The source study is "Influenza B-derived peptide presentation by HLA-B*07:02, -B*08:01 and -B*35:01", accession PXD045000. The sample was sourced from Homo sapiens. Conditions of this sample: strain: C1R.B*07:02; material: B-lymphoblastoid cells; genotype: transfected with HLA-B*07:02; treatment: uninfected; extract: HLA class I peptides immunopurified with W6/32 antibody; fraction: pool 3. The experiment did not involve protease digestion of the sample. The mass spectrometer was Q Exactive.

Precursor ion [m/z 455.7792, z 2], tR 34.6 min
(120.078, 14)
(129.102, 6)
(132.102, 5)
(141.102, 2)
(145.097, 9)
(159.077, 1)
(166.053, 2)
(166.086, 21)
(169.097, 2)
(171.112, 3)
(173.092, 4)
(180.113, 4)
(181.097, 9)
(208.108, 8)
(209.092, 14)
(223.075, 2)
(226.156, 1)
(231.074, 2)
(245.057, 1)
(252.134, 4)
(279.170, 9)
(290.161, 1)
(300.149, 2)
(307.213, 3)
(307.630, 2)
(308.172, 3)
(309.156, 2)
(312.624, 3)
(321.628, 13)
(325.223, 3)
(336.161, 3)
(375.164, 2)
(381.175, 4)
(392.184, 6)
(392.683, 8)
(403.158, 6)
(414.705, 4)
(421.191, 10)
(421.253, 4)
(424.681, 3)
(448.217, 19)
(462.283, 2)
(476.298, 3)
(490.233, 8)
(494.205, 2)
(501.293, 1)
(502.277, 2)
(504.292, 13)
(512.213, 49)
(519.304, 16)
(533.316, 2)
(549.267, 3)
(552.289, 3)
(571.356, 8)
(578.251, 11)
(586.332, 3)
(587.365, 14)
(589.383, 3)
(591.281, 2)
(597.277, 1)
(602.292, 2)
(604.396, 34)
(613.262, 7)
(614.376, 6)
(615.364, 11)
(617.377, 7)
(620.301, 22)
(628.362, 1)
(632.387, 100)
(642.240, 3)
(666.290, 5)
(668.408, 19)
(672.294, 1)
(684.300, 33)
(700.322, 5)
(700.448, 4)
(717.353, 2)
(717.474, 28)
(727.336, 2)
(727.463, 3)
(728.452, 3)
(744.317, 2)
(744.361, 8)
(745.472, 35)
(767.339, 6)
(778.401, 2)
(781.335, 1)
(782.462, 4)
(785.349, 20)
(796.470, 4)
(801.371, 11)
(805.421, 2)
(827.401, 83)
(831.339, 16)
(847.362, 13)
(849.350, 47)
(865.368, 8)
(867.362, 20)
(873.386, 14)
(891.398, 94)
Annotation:
  166.086 y1
  279.170 y2
  586.332 y5
  782.462 y7
  226.156 b2
  325.223 b3
  462.283 b4
  519.304 b5
  632.387 b6
  745.472 b7
  307.213 b3-H2O
  501.293 b5-H2O
  502.277 b5-NH3
  614.376 b6-H2O
  615.364 b6-NH3
  727.463 b7-H2O
  728.452 b7-NH3
  604.396 a6
  717.474 a7
  308.172 internal-HGL
  421.253 internal-HGLI
  504.292 internal-PVHGL
  617.377 internal-PVHGLI
Possible peptides: {"KPVHGLIF": "95%"}
Mods: none; Chemical formula: C45H71N11O9; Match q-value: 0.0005; Protein match: Ubiquitin carboxyl-terminal hydrolase isozyme L5 (UCHL5, Q9Y5K5); Position in protein: 47-54; Measured neutral mass: 909.544 Da; Residues whose order the peaks leave open: none